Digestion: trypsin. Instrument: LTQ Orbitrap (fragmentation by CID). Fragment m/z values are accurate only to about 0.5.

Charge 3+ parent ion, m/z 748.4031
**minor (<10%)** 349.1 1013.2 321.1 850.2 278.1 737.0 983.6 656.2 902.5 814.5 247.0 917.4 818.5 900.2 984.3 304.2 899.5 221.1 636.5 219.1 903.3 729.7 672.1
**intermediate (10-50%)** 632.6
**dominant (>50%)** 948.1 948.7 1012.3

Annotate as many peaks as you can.
221.1 b(2) | 278.1 b(3) | 321.1 a(4) | 349.1 b(4) | 632.6 y(19)^3 | 656.2 y(20)^3 | 850.2 y(17)^2 | 948.1 y(19)^2 | 983.6 y(20)^2 | 1012.3 y(21)^2

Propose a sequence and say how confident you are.
1) GYGAPVAEGVAILKVEEAEAAAK | high, 99%

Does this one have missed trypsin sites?
Uncut after K14; total 1.